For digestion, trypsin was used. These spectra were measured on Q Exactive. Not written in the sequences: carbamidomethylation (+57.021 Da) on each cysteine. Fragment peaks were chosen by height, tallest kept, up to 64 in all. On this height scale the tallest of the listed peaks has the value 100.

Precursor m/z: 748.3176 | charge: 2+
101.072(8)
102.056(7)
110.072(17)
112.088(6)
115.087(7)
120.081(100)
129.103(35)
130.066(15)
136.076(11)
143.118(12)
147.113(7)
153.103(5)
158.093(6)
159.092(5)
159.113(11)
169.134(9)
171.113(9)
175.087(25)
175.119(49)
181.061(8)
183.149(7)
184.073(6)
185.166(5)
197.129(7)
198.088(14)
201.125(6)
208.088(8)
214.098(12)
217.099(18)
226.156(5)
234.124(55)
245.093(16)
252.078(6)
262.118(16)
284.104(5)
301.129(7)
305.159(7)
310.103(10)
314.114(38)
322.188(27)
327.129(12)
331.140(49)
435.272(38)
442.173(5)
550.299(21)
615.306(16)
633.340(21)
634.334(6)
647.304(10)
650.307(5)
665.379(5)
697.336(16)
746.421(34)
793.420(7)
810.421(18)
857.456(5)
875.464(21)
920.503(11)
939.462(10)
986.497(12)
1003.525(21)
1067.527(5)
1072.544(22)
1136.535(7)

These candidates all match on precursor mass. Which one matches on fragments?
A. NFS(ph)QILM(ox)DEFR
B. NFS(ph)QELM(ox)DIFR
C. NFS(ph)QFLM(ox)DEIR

B
In terms of matched b and y ions, the counts are 5 for A, 9 for B and 4 for C.

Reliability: secure
Annotation: {"101.07": "immonium Q", "102.06": "immonium E", "112.09": "immonium R-NH3", "120.08": "immonium F", "158.09": "y1-NH3", "175.12": "y1", "234.12": "a2", "245.09": "b2-NH3", "262.12": "b2", "305.16": "y2-NH3", "322.19": "y2", "331.14": "b3-H3PO4", "435.27": "y3", "550.30": "y4", "633.34": "y5-CH4SO", "697.34": "y5", "746.42": "y6-CH4SO", "810.42": "y6", "875.46": "y7-CH4SO", "939.46": "y7", "1003.53": "y8-CH4SO", "1067.53": "y8", "1136.54": "y9-H3PO4"}